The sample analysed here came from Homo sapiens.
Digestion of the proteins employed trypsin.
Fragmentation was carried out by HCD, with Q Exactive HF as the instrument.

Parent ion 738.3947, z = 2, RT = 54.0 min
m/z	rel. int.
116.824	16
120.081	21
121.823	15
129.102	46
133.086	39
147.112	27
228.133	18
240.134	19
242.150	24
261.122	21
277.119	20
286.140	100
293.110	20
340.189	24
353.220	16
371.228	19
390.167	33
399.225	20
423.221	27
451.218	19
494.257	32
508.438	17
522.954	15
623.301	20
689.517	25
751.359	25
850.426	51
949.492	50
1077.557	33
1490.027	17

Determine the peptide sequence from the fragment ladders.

Precursor m/z = 738.3947, charge = 2+, neutral mass = 1474.775 Da.

y series (read from the C-terminus; start 19.018, water plus a proton):
y1 147.112: +128.094 = K
y3 423.221: +276.109 = possibly E + F (order not shown)
y4 494.257: +71.036 = A
y5 623.301: +129.044 = E
y6 751.359: +128.058 = Q
y7 850.426: +99.067 = V
y8 949.492: +99.066 = V
y9 1077.557: +128.065 = Q
From the last y ion up to MH+: 398.23 = a gap, left open

Start at 1.007 (a proton) and follow the b series from the N-terminus:
b? 286.140: +285.133 = possibly E + R, or V + W (order not shown)
b? 399.225: +113.085 = L/I

Partial sequence: [285.133]LQVVQEA[276.109]K. Leu and Ile weigh the same, so both are written L.

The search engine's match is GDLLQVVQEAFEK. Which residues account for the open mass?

285.133: GDL, 285.132 by calculation
276.109: FE, 276.111 by calculation
Whole peptide: calculated 1474.767 Da, measured 1474.775.

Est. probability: 99%
Fragment ions: y1 (147.112); y3 (423.221); y4 (494.257); y5 (623.301); y6 (751.359); y7 (850.426); y8 (949.492); y9 (1077.557); b3 (286.140); b4 (399.225); y1-H2O (129.102); a4 (371.228); int QV (228.133); int LQ (242.150); int FE (277.119); imm(F) (120.081)